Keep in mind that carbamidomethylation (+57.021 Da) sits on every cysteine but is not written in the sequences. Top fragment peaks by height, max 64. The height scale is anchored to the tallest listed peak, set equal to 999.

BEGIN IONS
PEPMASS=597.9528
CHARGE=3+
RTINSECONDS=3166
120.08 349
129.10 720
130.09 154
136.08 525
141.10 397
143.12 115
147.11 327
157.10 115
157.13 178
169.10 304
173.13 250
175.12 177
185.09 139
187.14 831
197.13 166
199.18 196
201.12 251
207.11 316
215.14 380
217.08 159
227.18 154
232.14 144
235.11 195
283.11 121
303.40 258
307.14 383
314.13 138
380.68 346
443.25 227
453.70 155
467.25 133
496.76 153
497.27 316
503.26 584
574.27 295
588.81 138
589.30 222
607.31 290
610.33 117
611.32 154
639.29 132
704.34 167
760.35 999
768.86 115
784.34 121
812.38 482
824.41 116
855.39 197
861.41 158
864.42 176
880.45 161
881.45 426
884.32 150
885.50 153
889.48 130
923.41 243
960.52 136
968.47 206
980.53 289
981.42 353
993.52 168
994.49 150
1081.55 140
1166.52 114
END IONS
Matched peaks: {"y(1) +K": 147.11, "y(2) +C": 307.14, "y(4) +PV": 503.26, "y(6) +PC": 760.35, "y(6)(2+)": 380.68, "y(7) +Y": 923.41, "y(9) +DK": 1166.52, "y(11)(2+) +IQ": 704.34, "y(12)(2+) +E": 768.86, "y(13)(2+) +S": 812.38, "y(14)(3+) +P": 574.27, "b(2) +AP": 169.10, "y(1)-H2O": 129.10, "y(1)-NH3": 130.09, "y(10)-NH3(2+)": 639.29, "a(2)": 141.10, "PSE internal": 314.13, "imm Y": 136.08}
Possible sequences:
#1 APSEIQDKYPCPVCK - 99%
Modifications: only the fixed ones
Formula: C77H122N20O25S2
Share of listed intensity explained: 40%
Bond coverage: 10 of 14
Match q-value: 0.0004
Measured neutral mass: 1790.837 Da
Order taken from the database: I5-Q6, D7-K8, P10-C11, P12-V13

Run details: Digestion of the proteins employed trypsin. These are HCD spectra.